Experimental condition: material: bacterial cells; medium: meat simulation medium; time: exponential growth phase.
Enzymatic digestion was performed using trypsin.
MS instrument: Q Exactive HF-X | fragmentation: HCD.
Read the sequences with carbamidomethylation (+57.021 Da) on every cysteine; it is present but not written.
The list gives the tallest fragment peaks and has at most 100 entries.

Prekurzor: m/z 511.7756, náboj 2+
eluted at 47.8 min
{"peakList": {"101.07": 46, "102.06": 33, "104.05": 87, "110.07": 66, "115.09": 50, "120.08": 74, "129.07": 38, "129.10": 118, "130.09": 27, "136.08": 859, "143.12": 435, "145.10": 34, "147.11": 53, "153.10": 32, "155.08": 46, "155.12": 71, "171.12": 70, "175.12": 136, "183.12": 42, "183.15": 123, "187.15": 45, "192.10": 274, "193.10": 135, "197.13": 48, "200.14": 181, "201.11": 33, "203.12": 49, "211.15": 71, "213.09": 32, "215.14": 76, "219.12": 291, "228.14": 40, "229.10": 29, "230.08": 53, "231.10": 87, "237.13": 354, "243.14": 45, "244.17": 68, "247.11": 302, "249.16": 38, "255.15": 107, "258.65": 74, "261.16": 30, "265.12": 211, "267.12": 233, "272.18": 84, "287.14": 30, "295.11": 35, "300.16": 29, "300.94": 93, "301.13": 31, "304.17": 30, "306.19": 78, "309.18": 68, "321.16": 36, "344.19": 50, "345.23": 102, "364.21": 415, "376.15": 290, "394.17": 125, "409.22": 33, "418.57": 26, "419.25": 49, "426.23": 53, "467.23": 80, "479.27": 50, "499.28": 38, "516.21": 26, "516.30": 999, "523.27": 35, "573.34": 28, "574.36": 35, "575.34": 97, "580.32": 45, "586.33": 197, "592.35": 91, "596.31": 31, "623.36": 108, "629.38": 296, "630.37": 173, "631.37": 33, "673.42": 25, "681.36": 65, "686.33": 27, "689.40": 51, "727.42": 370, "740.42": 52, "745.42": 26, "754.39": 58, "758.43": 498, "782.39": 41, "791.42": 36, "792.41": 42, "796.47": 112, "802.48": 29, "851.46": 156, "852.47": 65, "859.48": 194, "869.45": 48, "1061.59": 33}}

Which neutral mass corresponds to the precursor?
Computed: 1021.537 Da. Method: (m/z − 1.00728) × 2.

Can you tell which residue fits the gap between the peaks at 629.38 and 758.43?
The peaks are 129.05 apart, matching glutamate (E) with residue mass 129.04.

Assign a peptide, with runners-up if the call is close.
1. YTELPFPR: 0.99

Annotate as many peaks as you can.
immonium E 102.06
immonium F 120.08
immonium Y 136.08
y1 175.12
int. LP-CO 183.15
int. LP 211.15
int. TE-H2O 213.09
int. EL-CO 215.14
int. TE 231.10
a2 237.13
int. EL 243.14
b2-H2O 247.11
y2-NH3 255.15
y4 2+ 258.65
b2 265.12
y2 272.18
int. TEL 344.19
b3-H2O 376.15
b3 394.17
y3 419.25
y4-NH3 499.28
y4 516.30
y5 629.38
y6-H2O 740.42
y6 758.43
y7 859.48

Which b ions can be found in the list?
b2 and b3.

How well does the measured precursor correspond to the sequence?
The deviation from the calculated m/z of 511.7689 is +13.1 ppm.

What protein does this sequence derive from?
Asparagine--tRNA ligase (asnS, A0AAW8RH71, Carnobacterium divergens), residues 271 to 278; the same sequence is also encoded elsewhere (other genes: 1).

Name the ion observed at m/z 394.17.
That's b3 at m/z 394.17, in other words the first 3 residues (YTE), charge 1+.